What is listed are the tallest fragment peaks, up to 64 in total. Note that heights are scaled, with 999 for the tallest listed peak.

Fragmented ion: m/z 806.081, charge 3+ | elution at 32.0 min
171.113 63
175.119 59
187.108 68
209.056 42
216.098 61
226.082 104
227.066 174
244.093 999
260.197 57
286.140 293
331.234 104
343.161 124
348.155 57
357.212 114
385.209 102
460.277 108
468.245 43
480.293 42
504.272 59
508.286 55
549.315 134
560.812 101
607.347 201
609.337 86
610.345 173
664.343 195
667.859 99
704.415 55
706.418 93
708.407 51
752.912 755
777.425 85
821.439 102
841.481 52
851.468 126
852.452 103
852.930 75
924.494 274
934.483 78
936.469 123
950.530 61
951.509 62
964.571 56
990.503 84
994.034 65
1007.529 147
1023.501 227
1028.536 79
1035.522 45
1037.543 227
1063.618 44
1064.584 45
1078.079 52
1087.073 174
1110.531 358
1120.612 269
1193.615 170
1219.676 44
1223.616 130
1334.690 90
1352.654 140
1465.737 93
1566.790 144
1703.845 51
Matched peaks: internal-GL at 171.113, internal-VS at 187.108, a2 at 216.098, b2-H2O at 226.082, b2-NH3 at 227.066, b2 at 244.093, y2 at 260.197, y3 at 331.234, b3 at 343.161, internal-FEA at 348.155, internal-VSGL at 357.212, y4 at 460.277, y5 at 607.347, y6 at 706.418, y7 at 821.439, y8 at 936.469, y9 at 1023.501, y19-H2O^2+ at 1028.536, y19^2+ at 1037.543, b10 at 1064.584, y20-H2O^2+ at 1078.079, y20^2+ at 1087.073, y10 at 1110.531, b11 at 1193.615, y11 at 1223.616, y12 at 1352.654, y13 at 1465.737, y14 at 1566.790, y15 at 1703.845
Candidates, best first:
* DQVSGLLHTIELSSDDVFEAIK [confident, 99%]
Bonds covered: 16 of 21 | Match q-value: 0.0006 | Protein match: Cell shape-determining protein MreB (mreB, A0A2A6WC03) | Protein's organism: Helicobacter pylori

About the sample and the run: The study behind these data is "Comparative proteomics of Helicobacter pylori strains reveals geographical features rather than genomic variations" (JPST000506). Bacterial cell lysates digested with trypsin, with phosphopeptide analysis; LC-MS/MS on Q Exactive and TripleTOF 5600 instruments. Recorded for this sample: organism: Helicobacter pylori. Protein digestion was performed with trypsin.